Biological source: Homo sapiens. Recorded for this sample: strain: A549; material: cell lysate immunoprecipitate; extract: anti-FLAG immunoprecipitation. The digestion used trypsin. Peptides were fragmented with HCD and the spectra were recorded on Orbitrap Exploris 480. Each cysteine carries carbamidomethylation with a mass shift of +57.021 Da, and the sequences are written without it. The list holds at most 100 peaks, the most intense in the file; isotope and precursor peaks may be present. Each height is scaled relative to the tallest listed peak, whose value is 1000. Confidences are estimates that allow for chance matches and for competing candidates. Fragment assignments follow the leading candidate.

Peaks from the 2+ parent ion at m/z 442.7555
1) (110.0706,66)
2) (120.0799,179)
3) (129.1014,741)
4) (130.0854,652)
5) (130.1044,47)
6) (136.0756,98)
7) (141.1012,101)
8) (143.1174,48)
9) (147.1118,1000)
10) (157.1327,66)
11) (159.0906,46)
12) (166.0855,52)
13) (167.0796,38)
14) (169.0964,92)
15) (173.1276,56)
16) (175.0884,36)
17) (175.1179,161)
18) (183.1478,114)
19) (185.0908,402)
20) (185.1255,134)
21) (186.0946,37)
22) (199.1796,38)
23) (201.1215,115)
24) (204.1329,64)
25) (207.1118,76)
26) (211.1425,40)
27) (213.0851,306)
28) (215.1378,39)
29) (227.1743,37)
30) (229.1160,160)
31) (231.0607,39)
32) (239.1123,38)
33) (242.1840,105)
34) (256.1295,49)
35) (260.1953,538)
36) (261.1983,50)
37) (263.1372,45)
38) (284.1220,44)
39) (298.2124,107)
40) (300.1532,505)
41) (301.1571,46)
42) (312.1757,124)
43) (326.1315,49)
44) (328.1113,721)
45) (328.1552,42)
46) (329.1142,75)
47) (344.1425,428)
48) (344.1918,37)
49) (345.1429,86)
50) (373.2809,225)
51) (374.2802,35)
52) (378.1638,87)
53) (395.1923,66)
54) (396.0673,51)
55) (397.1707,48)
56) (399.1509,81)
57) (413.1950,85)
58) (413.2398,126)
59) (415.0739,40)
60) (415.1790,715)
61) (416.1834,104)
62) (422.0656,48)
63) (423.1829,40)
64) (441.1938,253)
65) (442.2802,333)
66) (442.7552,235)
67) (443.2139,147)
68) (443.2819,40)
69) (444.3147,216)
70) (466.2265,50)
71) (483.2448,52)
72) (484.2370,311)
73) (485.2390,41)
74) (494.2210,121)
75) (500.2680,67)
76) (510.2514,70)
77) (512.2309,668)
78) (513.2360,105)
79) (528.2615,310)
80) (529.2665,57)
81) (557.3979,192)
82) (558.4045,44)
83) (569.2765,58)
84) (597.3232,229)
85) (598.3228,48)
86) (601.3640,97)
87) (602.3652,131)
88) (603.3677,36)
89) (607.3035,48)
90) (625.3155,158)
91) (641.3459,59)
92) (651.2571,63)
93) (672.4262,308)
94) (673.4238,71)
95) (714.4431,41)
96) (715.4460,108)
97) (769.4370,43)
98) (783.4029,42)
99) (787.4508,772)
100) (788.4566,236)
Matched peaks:
y1+ 147.1118
y7+ 787.4508
y1-H2O+ 129.1014
b3+ 328.1113
internal DDLA 415.1790
b5+ 512.2309
y1-NH3+ 130.0854
y2+ 260.1953
internal DLA 300.1532
internal DDL 344.1425
a2+ 185.0908
a5+ 484.2370
y6+ 672.4262
b2+ 213.0851
y7+ iso1 788.4566
precursor++ 442.7552
a6+ 597.3232
y3+ 373.2809
y5+ 557.3979
internal DL 229.1160
b6+ 625.3155
internal LA 185.1255
internal DLAL 413.2398
b5-H2O+ 494.2210
internal DL-CO 201.1215
internal LAL 298.2124
y2-H2O+ 242.1840
b5+ iso1 513.2360
internal DDLA iso1 416.1834
internal DDL iso1 345.1429
b3+ iso1 329.1142
y6+ iso1 673.4238
internal LA-CO 157.1327
y2+ iso1 261.1983
b6-H2O+ 607.3035
a6+ iso1 598.3228
y1-H2O+ iso1 130.1044
internal DLA iso1 301.1571
y5+ iso1 558.4045
y7-H2O+ 769.4370
a5+ iso1 485.2390
b4-H2O+ 423.1829
internal DD 231.0607
internal LL-CO 199.1796
a2+ iso1 186.0946
internal LL 227.1743
Likeliest peptide: PDDLALLK (0.99)
PTMs: none
Elemental formula: C40H69N9O13
Share of listed intensity explained: 71%
Bonds covered: 6 of 7
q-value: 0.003
Species: Homo sapiens
Neutral mass: 883.496 Da
Termini: one end was not made by the enzyme